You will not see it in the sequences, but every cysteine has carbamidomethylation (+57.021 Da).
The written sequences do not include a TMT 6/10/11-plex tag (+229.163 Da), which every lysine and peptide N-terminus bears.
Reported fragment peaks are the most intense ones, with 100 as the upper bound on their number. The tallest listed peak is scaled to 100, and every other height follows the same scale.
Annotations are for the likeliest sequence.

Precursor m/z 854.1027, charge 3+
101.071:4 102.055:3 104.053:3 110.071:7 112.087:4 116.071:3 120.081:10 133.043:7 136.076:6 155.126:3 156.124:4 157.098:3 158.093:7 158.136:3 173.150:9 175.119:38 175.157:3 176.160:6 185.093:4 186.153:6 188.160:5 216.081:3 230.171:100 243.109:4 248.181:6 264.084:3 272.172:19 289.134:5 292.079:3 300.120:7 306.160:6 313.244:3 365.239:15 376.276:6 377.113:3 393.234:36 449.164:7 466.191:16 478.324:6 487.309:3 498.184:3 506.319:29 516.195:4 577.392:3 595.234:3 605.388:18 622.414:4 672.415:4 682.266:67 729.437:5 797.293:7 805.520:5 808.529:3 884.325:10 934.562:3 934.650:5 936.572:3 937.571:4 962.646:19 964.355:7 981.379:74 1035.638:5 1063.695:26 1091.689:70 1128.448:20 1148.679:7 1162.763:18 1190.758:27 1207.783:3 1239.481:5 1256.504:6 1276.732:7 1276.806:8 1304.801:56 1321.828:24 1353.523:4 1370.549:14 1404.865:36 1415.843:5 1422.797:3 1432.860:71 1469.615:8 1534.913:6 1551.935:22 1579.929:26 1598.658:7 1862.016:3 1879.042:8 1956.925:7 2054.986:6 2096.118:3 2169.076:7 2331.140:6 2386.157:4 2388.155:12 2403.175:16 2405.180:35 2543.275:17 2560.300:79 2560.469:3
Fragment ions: tag ion (230.171) | precursor (2560.300) | y8 (981.379) | b8 (1432.860) | b5 (1091.689) | y5 (682.266) | b7 (1304.801) | y1 (175.119) | a8 (1404.865) | b1 (393.234) | b2 (506.319) | b6 (1190.758) | a5 (1063.695) | b9 (1579.929) | a9 (1551.935) | y9 (1128.448) | b4 (962.646) | a6 (1162.763) | b3 (605.388) | y3 (466.191) | a1 (365.239) | y11 (1370.549) | imm(F) (120.081) | y7 (884.325) | y12 (1469.615) | b12 (1879.042) | a7 (1276.806) | y1-NH3 (158.093) | y8-NH3 (964.355) | y3-NH3 (449.164) | y13 (1598.658) | internal PSD (300.120) | imm(C(cam)) (133.043) | y6 (797.293) | imm(Y) (136.076) | a2 (478.324) | y10 (1256.504) | y15 (2054.986) | y2 (306.160) | y10-NH3 (1239.481) | a4 (934.650) | b8-NH3 (1415.843) | y2-NH3 (289.134) | internal PSDSE (516.195) | imm(R-NH3) (112.087) | internal NQ (243.109) | imm(Q) (101.071) | y11-NH3 (1353.523) | internal PS (185.093) | internal SEC (377.113) | imm(E) (102.055) | internal PS-CO (157.098) | imm(M) (104.053) | a3 (577.392) | internal CM (292.079) | y4 (595.234) | internal CM-CO (264.084) | internal KE (487.309) | b12-NH3 (1862.016)
Candidates: {"YLVKEVNQFPSDSECMR": 0.99}
PTMs: only the fixed ones | Chemical formula: C106[13C]8H180N26[15N]2O34S2 | Theoretical neutral mass: 2559.2867 Da | Precursor error: -0.2 ppm | Intensity explained: 79% | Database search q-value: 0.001 | Protein: Ankyrin repeat domain-containing protein 17 (ANKRD17, O75179) | Location: 1404-1420 | Neutral mass: 2559.286 Da

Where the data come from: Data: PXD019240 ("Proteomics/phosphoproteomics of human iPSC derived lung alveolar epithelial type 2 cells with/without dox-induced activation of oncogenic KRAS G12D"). The sample was obtained from Homo sapiens. Sample details: strain: iPSC line with NKX2-1 GFP and SFTPC tdTomato reporters; material: iPSC-derived alveolar epithelial type 2 cells; genotype: doxycycline-inducible KRAS G12D in AAVS1; extract: whole proteome; tmt mix: doxycycline vs vehicle. Digested with trypsin. Tandem mass spectra were obtained on Q Exactive HF-X. Peaks come from MaxQuant's processed lists, in which most multiply charged fragments are given as 1+.